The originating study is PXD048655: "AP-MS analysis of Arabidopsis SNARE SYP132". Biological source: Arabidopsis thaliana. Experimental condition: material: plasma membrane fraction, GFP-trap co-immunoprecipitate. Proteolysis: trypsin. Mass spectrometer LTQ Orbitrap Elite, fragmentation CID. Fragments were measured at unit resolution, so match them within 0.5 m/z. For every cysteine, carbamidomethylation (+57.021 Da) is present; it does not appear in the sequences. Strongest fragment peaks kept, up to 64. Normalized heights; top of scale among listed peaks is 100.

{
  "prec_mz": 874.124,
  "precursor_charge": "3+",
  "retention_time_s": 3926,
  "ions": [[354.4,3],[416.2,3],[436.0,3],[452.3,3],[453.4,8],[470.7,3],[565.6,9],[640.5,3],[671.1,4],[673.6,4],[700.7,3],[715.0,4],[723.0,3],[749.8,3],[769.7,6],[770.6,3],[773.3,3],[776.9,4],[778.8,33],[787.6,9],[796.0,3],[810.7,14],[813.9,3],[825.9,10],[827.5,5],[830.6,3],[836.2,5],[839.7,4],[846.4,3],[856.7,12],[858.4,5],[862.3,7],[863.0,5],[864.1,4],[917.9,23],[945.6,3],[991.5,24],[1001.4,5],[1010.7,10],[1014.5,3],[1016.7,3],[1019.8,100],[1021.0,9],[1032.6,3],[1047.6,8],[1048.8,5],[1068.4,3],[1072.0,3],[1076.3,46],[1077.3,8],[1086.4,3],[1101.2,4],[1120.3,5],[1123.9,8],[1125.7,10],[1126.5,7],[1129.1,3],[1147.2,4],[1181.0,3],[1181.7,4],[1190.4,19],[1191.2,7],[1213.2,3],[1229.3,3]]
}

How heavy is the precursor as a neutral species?
(m/z − 1.00728) × 3 = 2619.350 Da.

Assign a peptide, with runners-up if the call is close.
QIEVLGFYDPLQGKEDADRVSLK
Confidence: 0.99

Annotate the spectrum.
1032.6 -> y9 | 778.8 -> y14++ | 917.9 -> y16++ | 991.5 -> y17++ | 1019.8 -> y18++ | 1076.3 -> y19++ | 1125.7 -> y20++ | 1190.4 -> y21++ | 640.5 -> b6 | 1014.5 -> y9-H2O | 1047.6 -> b9-H2O | 1048.8 -> b9-H2O isotope